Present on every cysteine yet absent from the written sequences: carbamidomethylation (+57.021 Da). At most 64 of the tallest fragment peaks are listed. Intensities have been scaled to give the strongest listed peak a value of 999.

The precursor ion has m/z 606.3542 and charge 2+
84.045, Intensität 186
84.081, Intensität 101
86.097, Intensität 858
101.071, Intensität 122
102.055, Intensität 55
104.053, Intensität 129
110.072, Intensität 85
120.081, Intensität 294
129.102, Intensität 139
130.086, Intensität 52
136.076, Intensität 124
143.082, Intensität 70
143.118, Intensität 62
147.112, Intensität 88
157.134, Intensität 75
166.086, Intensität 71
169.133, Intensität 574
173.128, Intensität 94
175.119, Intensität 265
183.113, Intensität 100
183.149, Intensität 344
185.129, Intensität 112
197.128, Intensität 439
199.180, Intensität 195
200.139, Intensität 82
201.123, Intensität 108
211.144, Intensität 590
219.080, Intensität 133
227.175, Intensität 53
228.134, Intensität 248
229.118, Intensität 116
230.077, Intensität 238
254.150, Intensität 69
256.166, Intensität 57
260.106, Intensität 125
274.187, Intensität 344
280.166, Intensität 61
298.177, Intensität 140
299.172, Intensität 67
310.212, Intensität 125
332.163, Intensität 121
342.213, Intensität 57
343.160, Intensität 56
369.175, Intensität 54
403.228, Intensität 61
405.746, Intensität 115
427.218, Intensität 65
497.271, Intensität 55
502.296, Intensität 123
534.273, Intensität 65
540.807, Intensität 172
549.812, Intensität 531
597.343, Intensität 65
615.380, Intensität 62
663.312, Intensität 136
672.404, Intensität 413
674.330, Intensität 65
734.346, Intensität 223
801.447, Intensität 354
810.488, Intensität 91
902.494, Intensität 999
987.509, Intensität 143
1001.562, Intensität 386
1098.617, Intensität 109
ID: LPVTEGLVEVR - 0.99
Calculated monoisotopic mass: 1210.6921 Da | Share of listed intensity explained: 66% | Backbone bonds with an ion: 10 of 10 | Precursor neutral mass: 1210.694 Da
Peak labels:
902.49	y8
86.10	imm(L/I)
211.14	b2
169.13	PV-CO internal
549.81	y10++
197.13	PV internal
672.40	y6
1001.56	y9
801.45	y7
183.15	a2
274.19	y2
175.12	y1
84.05	imm(E-H2O)
540.81	y10-H2O++
298.18	PVT internal
310.21	b3
502.30	y4
229.12	VE internal
1098.62	y10
201.12	VT internal
183.11	VT-H2O internal
173.13	VT-CO internal
427.22	PVTE internal
597.34	precursor-H2O++
615.38	y5
403.23	y3
280.17	PVT-H2O internal
102.06	imm(E)

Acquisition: Sample species: Homo sapiens. Experimental condition: material: peripheral blood mononuclear cell nuclear extract; treatment: none (nuclear proteome); extract: nuclear extract, FASP digest; method: label-free, SAX fractionation; fraction: SAX pH 11. Fragmented by HCD.